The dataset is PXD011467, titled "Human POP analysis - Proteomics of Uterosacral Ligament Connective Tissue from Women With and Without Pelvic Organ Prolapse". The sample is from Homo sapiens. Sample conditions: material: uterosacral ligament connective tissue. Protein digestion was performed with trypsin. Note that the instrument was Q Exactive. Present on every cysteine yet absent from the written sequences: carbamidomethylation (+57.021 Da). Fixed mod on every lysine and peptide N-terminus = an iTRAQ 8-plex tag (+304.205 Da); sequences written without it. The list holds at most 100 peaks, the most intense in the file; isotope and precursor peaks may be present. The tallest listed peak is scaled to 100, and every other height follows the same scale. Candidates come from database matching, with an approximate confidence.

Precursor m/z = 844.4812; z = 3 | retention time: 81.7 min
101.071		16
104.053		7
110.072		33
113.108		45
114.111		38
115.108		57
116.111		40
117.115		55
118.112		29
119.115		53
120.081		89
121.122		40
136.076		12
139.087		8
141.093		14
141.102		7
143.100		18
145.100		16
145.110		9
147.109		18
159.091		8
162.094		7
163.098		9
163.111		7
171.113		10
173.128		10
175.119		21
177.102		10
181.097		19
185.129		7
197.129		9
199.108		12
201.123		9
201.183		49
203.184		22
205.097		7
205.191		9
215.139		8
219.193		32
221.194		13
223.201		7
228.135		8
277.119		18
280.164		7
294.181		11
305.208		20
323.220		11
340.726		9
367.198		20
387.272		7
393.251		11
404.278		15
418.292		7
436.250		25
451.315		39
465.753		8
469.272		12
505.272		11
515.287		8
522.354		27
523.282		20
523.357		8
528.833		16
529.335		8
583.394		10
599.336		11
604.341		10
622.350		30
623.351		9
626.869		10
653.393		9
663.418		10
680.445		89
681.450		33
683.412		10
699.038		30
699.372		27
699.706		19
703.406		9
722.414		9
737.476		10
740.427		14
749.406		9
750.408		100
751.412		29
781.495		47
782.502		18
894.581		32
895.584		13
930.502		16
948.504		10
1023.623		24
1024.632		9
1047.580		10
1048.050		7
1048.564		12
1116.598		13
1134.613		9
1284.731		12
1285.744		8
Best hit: MSVQPTVSLGGFEITPPVVLR 0.99
PTMs: only the fixed ones | Chemical formula: C108[13C]7H191N28[15N]O32S | Monoisotopic mass: 2530.4136 Da | Precursor mass error: +3.2 ppm | Share of listed intensity explained: 54% | Bond coverage: 15 of 20 | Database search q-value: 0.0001 | From protein: Nucleophosmin (NPM1, P06748) | Taxon: Homo sapiens | Order not shown by the fragments: P5-T6, G10-F12, P17-V18, V19-L20
Matched peaks:
Q immonium: 101.07
M immonium: 104.05
reporter ion: 113.11
reporter ion: 114.11
reporter ion: 115.11
reporter ion: 116.11
reporter ion: 117.12
reporter ion: 118.11
reporter ion: 119.12
reporter ion: 121.12
y1: 175.12
internal LGG: 228.14
internal PPV: 294.18
y6++: 340.73
y3: 387.27
internal PPVV: 393.25
b1: 436.25
b2-H2O: 505.27
b2: 523.28
y5: 583.39
b3-H2O: 604.34
b3: 622.35
b3 isotope: 623.35
y6-NH3: 663.42
y6: 680.45
y6 isotope: 681.45
a4: 722.41
b4: 750.41
b4 isotope: 751.41
y7: 781.50
y7 isotope: 782.50
y8: 894.58
y8 isotope: 895.58
b6-H2O: 930.50
b6: 948.50
y9: 1023.62
y9 isotope: 1024.63
b7: 1047.58
b8-H2O: 1116.60
b8: 1134.61
y12: 1284.73
y12 isotope: 1285.74